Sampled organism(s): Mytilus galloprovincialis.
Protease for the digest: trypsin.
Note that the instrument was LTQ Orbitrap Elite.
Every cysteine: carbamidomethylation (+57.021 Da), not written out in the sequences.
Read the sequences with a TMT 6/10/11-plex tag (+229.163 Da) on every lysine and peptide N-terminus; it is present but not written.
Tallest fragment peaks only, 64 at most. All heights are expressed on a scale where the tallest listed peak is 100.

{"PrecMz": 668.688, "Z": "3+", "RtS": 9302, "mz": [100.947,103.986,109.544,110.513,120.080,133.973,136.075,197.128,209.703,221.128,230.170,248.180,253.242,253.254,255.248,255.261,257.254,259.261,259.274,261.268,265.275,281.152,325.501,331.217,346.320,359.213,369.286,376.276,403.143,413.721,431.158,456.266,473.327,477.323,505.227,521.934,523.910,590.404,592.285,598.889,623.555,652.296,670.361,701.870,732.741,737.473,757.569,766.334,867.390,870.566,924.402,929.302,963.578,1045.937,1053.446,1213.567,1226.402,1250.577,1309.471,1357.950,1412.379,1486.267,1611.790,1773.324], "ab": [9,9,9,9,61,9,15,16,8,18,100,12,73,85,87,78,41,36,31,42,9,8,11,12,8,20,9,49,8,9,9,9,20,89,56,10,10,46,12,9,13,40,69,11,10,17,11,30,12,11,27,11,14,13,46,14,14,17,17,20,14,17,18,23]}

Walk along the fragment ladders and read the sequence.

Precursor (3+) at m/z 668.688: neutral mass 2003.042 Da.

y-ion ladder, read starting at the C-terminus, from H2O plus a proton (19.018):
y1 376.276: +357.258 = K(+229.16)
y2 477.323: +101.047 = T
y3 590.404: +113.081 = L/I
y4 737.473: +147.069 = F
Gap between the last y ion and the whole peptide (MH+): 1266.58 = an unread stretch

b ions: N-terminus first, starting mass one proton (1.007):
b2 505.227: +504.220 = a gap that could be C(+57.02) + D, after taking off the terminal +229.16
b3 652.296: +147.069 = F
b4 766.334: +114.038 = N
b5 867.390: +101.056 = T
b6 924.402: +57.012 = G
b7 1053.446: +129.044 = E

Given the precursor mass, the b ion at 1053.446 and the y ion at 737.473 break bonds that are 214.14 apart: a gap that could be L/I + T

Reading, N- to C-terminus: <504.220>FNTGE<214.14>FLTK (unresolved stretches are given as masses). Each L may be isoleucine.

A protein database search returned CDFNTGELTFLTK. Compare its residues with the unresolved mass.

504.220 = [TMT6plex]-C[Carbamidomethyl]D (calculated 504.221)
214.14 = LT (calculated 214.132)
Peptide mass: 2003.044 Da (calculated).

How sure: 0.99
Peaks accounted for: 376.276: y1; 477.323: y2; 590.404: y3; 737.473: y4; 505.227: b2; 652.296: b3; 766.334: b4; 867.390: b5; 924.402: b6; 1053.446: b7; 120.080: imm(F); 230.170: cleaved tag